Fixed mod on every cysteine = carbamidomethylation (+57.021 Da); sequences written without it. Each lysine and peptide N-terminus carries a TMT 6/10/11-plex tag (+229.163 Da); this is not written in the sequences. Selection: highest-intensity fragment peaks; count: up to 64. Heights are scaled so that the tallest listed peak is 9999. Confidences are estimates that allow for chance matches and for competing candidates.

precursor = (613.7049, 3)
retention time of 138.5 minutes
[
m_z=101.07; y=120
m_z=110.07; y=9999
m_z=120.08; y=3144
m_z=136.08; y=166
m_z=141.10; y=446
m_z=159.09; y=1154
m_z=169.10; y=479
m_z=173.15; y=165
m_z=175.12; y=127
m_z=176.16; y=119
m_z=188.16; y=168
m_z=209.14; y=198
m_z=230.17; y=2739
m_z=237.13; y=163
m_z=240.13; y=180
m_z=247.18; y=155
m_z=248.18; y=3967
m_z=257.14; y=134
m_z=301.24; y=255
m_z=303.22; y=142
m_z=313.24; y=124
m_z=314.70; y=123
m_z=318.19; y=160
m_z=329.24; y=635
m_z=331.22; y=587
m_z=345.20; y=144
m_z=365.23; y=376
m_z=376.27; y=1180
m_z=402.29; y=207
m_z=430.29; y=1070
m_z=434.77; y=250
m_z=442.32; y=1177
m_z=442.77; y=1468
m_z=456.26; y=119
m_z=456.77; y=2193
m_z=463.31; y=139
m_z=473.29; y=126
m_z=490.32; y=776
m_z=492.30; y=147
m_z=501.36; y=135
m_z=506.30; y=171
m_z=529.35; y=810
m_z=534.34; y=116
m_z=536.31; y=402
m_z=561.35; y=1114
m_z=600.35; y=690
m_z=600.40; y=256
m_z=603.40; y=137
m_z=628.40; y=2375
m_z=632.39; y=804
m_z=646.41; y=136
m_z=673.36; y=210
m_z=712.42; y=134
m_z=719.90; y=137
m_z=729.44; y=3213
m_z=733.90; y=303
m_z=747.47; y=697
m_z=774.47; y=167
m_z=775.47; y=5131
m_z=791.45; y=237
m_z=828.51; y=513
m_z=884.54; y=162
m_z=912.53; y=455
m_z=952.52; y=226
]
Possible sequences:
  VIWFHVVPAANK: 0.99
Calculated monoisotopic mass: 1838.0973 Da
Error: -2.4 ppm
Intensity explained: 75%
Bond coverage: 11 of 11
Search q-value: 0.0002
Protein match: Partitioning defective 3 homolog (Pard3, Q99NH2)
Residues: 352-363
Organism: Mus musculus
Neutral mass: 1838.093 Da
Explained peaks: 376.27 is y1+; 490.32 is y2+; 561.35 is y3+; 632.39 is y4+; 729.44 is y5+; 365.23 is y5++; 828.51 is y6+; 329.24 is b1+; 442.32 is b2+; 628.40 is b3+; 775.47 is b4+; 912.53 is b5+; 456.77 is b5++; 506.30 is b6++; 473.29 is y2-NH3+; 712.42 is y5-NH3+; 301.24 is a1+; 600.40 is a3+; 747.47 is a4+; 884.54 is a5+; 141.10 is int PA-CO; 169.10 is int PA; 209.14 is int HV-CO; 237.13 is int HV; 240.13 is int PAA; 110.07 is imm. H; 120.08 is imm. F; 159.09 is imm. W; 230.17 is intact tag

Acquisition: The sample was taken from Mus musculus. Recorded for this sample: material: primary lung fibroblasts; tmt channels: control, hypoosmotic, hyperosmotic, low temperature, high temperature (duplicates) mixed in one run. Protein digestion was performed with trypsin. Tandem mass spectra were obtained on Q Exactive by means of HCD fragmentation.